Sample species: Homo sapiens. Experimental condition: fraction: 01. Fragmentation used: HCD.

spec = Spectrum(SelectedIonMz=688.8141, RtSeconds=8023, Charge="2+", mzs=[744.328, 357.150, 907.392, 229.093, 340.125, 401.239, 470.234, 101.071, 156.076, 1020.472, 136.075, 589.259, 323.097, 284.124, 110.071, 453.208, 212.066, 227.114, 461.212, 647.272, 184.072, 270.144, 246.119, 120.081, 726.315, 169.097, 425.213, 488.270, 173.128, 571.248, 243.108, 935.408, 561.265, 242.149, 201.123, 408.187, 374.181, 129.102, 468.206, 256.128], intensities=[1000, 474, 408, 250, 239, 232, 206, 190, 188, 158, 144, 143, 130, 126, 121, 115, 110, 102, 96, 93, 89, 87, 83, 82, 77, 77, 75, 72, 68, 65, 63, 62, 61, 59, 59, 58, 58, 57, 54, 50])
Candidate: NNQLYPGESFAH [high, 99%]
Elemental formula: C61H85N17O20
Monoisotopic mass: 1375.6157 Da
Precursor mass error: -1.5 ppm
Intensity explained: 77%
Protein match: Mitochondrial ribonuclease P catalytic subunit (PRORP, O15091)
Identified fragments: {"Imm-Q": 101.07, "Imm-H": 110.07, "Imm-F": 120.08, "Imm-Y": 136.08, "y_1": 156.08, "b_2-NH3": 212.07, "y_2": 227.11, "b_2": 229.09, "internal QL": 242.15, "internal NQ": 243.11, "internal PGE": 284.12, "b_3-NH3": 340.13, "b_3": 357.15, "y_3": 374.18, "b_4-NH3": 453.21, "y_4": 461.21, "b_4": 470.23, "internal PGESFA": 589.26, "y_6": 647.27, "y_7-H2O": 726.32, "y_7": 744.33, "y_8": 907.39, "y_9": 1020.47}